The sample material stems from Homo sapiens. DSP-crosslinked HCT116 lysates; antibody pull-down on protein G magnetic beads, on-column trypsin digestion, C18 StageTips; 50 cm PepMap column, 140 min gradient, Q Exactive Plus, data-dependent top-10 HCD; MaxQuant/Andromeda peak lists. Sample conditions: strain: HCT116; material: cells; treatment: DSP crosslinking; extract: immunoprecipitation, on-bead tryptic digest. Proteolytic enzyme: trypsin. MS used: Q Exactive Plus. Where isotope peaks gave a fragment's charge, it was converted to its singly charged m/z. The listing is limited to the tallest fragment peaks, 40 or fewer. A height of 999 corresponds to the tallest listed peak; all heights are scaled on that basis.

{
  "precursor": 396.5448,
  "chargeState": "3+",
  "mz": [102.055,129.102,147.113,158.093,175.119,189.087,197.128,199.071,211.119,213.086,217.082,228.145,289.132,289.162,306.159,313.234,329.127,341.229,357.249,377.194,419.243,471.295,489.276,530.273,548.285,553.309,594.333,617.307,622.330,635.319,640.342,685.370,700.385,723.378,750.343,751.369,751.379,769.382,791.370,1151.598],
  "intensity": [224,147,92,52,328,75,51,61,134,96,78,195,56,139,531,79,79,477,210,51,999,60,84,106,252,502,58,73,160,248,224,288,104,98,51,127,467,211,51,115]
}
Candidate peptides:
  ARLPDSELMR (0.99)
Modified residues: none
Chemical formula: C49H86N16O16S
Precursor error: -0.2 ppm
Bonds covered: 8 of 9
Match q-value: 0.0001
From protein: Protrudin (ZFYVE27, Q5T4F4)
Precursor neutral mass: 1186.613 Da
Residues whose order the peaks leave open: A1-R2
Matched peaks: {"imm(E)": 102.055, "y1-NH3": 158.093, "y1": 175.119, "SE-CO internal": 189.087, "SE-H2O internal": 199.071, "b2-NH3": 211.119, "PD internal": 213.086, "SE internal": 217.082, "b2": 228.145, "y2-NH3": 289.132, "y2": 306.159, "a3": 313.234, "b3": 341.229, "y3": 419.243, "y4-H2O": 530.273, "y4": 548.285, "b5": 553.309, "y5-H2O": 617.307, "b6-H2O": 622.330, "y5": 635.319, "b6": 640.342, "y6": 750.343, "b7-H2O": 751.369, "b7": 769.382}